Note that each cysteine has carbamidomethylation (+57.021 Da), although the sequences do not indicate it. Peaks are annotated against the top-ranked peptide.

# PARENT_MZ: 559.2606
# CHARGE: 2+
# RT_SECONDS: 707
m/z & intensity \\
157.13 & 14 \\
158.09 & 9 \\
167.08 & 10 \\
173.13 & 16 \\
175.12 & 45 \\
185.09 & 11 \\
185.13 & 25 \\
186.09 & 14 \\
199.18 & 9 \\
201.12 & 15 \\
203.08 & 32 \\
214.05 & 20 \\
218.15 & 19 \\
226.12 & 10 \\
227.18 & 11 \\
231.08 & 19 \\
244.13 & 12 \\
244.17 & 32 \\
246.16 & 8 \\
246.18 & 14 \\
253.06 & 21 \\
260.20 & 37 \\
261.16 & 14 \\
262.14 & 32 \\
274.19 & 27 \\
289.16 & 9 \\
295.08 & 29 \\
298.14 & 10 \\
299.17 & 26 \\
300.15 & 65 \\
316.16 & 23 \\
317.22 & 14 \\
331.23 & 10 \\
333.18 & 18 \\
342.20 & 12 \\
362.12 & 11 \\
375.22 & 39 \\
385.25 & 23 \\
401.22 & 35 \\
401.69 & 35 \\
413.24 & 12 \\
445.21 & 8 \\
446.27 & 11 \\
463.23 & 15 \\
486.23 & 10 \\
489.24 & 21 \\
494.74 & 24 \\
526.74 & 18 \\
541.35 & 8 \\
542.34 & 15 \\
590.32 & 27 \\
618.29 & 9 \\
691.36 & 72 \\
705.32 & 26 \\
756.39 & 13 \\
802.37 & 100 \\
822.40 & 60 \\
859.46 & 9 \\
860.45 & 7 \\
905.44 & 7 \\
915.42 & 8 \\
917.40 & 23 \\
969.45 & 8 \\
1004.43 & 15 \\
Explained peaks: y1-NH3+ (158.09); a2+ (173.13); y1+ (175.12); b2+ (201.12); y2+ (289.16); b3-H2O+ (298.14); y7++ (401.69); y4+ (489.24); y5+ (618.29); y6+ (705.32); y7+ (802.37); y8+ (917.40); y9+ (1004.43)
Candidates:
1. LSDPSEAENR (99%)
Mods: none; Chemical formula: C44H72N14O20; Monoisotopic mass: 1116.5047 Da; Share of listed intensity explained: 25%; Bond coverage: 8 of 9; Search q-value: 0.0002; Measured neutral mass: 1116.507 Da; Residues whose order the peaks leave open: A7-E8
Another precursor seems to contribute: M(+15.99)M(+15.99)MTSGEAVK (2+, m/z 558.74): y2+ (246.18); b2+ (295.08); y3+ (317.22); y6+ (590.32); y7+ (691.36); y8+ (822.40)

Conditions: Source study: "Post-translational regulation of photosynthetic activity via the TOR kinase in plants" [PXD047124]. Sample organism: Nicotiana benthamiana. Recorded for this sample: material: leaf; treatment: biotin labelling; time: 30 min; extract: streptavidin enrichment of biotinylated proteins. Enzyme used for proteolysis: trypsin. The mass spectrometer used was Q Exactive, with HCD as the fragmentation method.